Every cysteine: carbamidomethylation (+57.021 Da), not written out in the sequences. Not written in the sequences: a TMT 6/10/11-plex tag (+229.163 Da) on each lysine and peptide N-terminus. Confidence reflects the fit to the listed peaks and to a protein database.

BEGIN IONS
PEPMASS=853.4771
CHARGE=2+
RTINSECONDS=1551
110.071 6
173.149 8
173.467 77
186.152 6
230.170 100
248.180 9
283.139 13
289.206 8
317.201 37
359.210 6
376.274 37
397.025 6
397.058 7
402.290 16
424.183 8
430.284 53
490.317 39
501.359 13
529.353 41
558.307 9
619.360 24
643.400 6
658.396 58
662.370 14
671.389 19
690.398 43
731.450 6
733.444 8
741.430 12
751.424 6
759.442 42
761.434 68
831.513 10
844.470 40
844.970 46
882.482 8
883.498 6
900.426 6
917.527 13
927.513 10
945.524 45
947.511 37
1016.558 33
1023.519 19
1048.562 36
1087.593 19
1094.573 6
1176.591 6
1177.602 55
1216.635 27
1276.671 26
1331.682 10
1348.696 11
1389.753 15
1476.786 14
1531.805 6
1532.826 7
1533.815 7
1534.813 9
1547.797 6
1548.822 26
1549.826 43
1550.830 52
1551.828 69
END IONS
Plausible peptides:
  SLVETWAAENK (confidence 0.99)
Modified residues: only the fixed ones; Chemical formula: C71[13C]8H126N16[15N]2O23; Calculated mass: 1704.9452 Da; Mass error: -3.3 ppm; Intensity explained: 65%; Bonds covered: 10 of 10; Protein: Fatty acid synthase subunit beta (CTHT_0037750, G0S867); Position in protein: 1621-1631; Taxon: Chaetomium thermophilum; Precursor neutral mass: 1704.940 Da
Fragment annotation: y1 at 376.27 | y2 at 490.32 | y3 at 619.36 | y4 at 690.40 | y5 at 761.43 | y6 at 947.51 | y7 at 1048.56 | y8 at 1177.60 | y9 at 1276.67 | y10 at 1389.75 | b1 at 317.20 | b2 at 430.28 | b3 at 529.35 | b4 at 658.40 | b5 at 759.44 | b6 at 945.52 | b7 at 1016.56 | b8 at 1087.59 | b9 at 1216.64 | b5-H2O at 741.43 | b6-H2O at 927.51 | a1 at 289.21 | a2 at 402.29 | a3 at 501.36 | a5 at 731.45 | a6 at 917.53 | precursor-H2O 2+ at 844.47 | precursor-NH3 2+ at 844.97 | intact tag at 230.17

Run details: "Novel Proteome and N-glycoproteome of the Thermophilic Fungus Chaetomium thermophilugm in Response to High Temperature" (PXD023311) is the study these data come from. Origin (species): Thermochaetoides thermophila. Conditions of this sample: strain: CGMCC 3.17990; material: mycelium; medium: CCM medium; time: 3 days growth; temperature: 30, 50 and 55 °C mixed in one TMT set; fraction: 2. Enzymatic digestion was performed using trypsin. MS/MS on Q Exactive Plus, fragmentation by HCD.